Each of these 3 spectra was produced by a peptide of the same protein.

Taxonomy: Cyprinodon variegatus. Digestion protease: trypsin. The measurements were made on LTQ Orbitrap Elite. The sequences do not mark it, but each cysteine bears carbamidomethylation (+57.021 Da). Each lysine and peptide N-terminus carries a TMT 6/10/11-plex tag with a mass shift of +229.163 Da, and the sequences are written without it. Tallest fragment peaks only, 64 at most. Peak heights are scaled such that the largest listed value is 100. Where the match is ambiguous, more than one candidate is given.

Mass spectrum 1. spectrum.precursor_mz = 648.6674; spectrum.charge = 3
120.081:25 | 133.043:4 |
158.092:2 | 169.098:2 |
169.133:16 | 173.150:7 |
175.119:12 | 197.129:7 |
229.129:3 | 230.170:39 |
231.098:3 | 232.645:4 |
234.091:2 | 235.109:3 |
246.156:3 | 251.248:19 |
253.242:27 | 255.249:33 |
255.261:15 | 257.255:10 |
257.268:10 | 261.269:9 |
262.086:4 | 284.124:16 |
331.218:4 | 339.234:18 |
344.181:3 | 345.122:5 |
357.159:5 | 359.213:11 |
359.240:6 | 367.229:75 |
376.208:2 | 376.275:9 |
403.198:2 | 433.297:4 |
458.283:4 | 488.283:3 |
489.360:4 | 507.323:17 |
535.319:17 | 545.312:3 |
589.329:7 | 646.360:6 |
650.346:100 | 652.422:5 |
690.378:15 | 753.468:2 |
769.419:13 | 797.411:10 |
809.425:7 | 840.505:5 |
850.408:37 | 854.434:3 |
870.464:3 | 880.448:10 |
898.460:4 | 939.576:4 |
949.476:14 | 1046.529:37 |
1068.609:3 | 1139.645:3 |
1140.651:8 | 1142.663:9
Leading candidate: HPADFTPVCTTELAR 99%
Identified fragments:
* 120.08 = imm(F)
* 133.04 = imm(C(cam))
* 158.09 = y1-NH3
* 169.10 = internal PA
* 169.13 = internal PV-CO
* 175.12 = y1
* 197.13 = internal PV
* 229.13 = y2-NH3
* 230.17 = whole tag
* 231.10 = internal TE
* 232.65 = b2^2
* 234.09 = internal CT-CO
* 246.16 = y2
* 262.09 = internal CT
* 284.12 = internal PAD
* 339.23 = a1
* 344.18 = internal TEL
* 357.16 = internal PVC
* 359.24 = y3
* 367.23 = b1
* 488.28 = y4
* 507.32 = a3
* 535.32 = b3
* 589.33 = y5
* 650.35 = b4
* 690.38 = y6
* 769.42 = a5
* 797.41 = b5
* 850.41 = y7
* 870.46 = a6
* 880.45 = b6-H2O
* 898.46 = b6
* 949.48 = y8
* 1046.53 = y9

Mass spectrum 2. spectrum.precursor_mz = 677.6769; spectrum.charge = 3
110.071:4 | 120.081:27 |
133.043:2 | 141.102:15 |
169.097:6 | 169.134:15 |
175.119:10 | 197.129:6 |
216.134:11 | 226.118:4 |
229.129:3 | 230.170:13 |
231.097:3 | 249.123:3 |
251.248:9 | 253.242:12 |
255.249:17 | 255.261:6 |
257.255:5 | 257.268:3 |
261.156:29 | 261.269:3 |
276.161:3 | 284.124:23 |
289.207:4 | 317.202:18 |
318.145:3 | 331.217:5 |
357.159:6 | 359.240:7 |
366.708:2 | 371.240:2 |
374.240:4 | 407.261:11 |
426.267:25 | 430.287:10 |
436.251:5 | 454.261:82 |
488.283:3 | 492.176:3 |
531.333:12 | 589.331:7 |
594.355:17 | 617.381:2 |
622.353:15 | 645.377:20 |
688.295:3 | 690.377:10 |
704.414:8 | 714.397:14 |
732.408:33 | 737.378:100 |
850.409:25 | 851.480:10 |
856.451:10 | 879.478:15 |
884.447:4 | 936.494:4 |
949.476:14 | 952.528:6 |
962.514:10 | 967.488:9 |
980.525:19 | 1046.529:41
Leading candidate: SHPADFTPVCTTELAR 99%
Identified fragments:
* 110.07 = imm(H)
* 120.08 = imm(F)
* 133.04 = imm(C(cam))
* 141.10 = internal PA-CO
* 169.10 = internal PA
* 169.13 = internal PV-CO
* 175.12 = y1
* 197.13 = internal PV
* 229.13 = y2-NH3
* 230.17 = whole tag
* 231.10 = internal TE
* 249.12 = internal FT
* 276.16 = b3^2
* 284.12 = internal PAD
* 289.21 = a1
* 317.20 = b1
* 357.16 = internal PVC
* 359.24 = y3
* 426.27 = a2
* 436.25 = b2-H2O
* 454.26 = b2
* 488.28 = y4
* 492.18 = internal CTTE
* 589.33 = y5
* 594.36 = a4
* 622.35 = b4
* 688.30 = internal PVCTTE
* 690.38 = y6
* 737.38 = b5
* 850.41 = y7
* 856.45 = a6
* 884.45 = b6
* 949.48 = y8
* 967.49 = b7-H2O
* 1046.53 = y9

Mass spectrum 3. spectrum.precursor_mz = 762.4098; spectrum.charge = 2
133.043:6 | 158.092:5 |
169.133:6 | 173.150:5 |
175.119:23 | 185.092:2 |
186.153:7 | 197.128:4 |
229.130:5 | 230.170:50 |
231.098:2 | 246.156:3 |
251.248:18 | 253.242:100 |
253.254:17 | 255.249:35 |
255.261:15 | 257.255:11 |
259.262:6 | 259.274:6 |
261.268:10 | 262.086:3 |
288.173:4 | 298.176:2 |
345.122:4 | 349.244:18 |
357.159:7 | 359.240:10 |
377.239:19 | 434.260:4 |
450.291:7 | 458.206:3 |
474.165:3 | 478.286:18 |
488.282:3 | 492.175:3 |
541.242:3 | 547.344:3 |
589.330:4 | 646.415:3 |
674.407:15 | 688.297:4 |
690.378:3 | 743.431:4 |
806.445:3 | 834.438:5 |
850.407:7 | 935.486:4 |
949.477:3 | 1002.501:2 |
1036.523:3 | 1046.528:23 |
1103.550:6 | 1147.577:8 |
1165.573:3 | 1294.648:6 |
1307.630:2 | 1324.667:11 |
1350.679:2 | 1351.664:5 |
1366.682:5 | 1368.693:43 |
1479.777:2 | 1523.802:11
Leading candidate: FTPVCTTELAR 99%
Identified fragments:
* 133.04 = imm(C(cam))
* 158.09 = y1-NH3
* 175.12 = y1
* 229.13 = y2-NH3
* 230.17 = whole tag
* 246.16 = y2
* 298.18 = internal TPV
* 349.24 = a1
* 357.16 = internal PVC
* 359.24 = y3
* 377.24 = b1
* 450.29 = a2
* 458.21 = internal TPVC
* 478.29 = b2
* 488.28 = y4
* 492.18 = internal CTTE
* 547.34 = a3
* 589.33 = y5
* 646.42 = a4
* 674.41 = b4
* 688.30 = internal PVCTTE
* 690.38 = y6
* 806.45 = a5
* 834.44 = b5
* 850.41 = y7
* 935.49 = b6
* 949.48 = y8
* 1046.53 = y9
* 1147.58 = y10
* 1165.57 = b8
* 1523.80 = parent

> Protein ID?
Peroxiredoxin-6 (A0A3Q2E494).

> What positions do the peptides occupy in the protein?
SHPADFTPVCTTELAR (37-52), HPADFTPVCTTELAR (38-52), FTPVCTTELAR (42-52).

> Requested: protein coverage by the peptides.
16 of its 221 residues (7%).